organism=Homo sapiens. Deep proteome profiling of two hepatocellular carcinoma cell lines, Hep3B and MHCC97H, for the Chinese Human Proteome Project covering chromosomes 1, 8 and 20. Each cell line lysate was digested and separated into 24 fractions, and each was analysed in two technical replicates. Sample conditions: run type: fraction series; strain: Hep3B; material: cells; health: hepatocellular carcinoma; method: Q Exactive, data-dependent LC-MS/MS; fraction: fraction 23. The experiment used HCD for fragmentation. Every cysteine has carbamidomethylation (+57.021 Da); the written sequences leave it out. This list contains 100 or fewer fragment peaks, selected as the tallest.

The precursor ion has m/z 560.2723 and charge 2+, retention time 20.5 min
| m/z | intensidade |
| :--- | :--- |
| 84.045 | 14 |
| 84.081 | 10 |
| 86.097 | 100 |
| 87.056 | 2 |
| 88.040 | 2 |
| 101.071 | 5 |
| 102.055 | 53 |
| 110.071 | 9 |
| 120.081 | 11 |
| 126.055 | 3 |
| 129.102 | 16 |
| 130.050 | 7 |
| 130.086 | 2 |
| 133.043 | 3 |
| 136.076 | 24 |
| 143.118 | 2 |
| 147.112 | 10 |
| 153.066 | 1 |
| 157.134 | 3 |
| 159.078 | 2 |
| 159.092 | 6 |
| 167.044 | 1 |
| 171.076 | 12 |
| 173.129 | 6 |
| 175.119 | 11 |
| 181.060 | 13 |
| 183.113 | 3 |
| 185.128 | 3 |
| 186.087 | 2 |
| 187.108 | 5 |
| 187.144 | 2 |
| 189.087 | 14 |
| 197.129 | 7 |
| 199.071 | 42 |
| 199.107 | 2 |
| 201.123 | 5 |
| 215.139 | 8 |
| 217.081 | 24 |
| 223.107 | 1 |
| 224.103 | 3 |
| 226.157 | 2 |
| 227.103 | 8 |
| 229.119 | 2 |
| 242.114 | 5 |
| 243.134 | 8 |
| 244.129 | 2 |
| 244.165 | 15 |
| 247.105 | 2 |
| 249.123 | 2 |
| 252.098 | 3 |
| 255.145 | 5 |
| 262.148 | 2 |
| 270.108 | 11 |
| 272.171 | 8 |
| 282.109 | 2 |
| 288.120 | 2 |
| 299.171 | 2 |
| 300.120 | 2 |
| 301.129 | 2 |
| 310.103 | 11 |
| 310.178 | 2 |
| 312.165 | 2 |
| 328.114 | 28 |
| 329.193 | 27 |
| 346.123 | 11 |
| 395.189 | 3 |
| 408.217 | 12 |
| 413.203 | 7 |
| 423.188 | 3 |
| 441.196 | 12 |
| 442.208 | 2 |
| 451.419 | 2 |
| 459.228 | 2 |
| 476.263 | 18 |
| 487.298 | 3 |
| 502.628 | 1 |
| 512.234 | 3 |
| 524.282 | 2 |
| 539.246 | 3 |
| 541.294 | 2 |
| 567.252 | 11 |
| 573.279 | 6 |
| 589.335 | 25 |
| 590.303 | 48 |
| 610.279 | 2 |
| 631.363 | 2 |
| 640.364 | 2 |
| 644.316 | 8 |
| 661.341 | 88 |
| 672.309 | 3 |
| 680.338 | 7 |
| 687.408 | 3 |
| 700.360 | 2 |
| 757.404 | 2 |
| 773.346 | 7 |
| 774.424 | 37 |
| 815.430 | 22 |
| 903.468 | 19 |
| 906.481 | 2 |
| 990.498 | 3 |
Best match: ESELANFGPR
Estimated confidence: 99%
Modifications: none; Calculated mass: 1118.5356 Da; Precursor error: -5.0 ppm; Bonds covered: 9 of 9; From protein: Structural maintenance of chromosomes protein 1A (SMC1A, Q14683); Residues: 738-747; Precursor neutral mass: 1118.530 Da
Assigned peaks:
84.045	immonium E-18
86.097	immonium L/I
87.056	immonium N
102.055	a1
120.081	immonium F
157.134	int. LA-28
175.119	y1
185.128	int. LA
186.087	int. AN
189.087	a2
199.071	b2-18
215.139	int. EL-28
217.081	b2
243.134	int. EL
255.145	y2-17
272.171	y2
299.171	int. LAN
312.165	y3-17
328.114	b3-18
329.193	y3
346.123	b3
441.196	b4-18
476.263	y4
512.234	b5-18
573.279	y5-17
590.303	y5
644.316	y6-17
661.341	y6
757.404	y7-17
773.346	b7-18
774.424	y7
903.468	y8
990.498	y9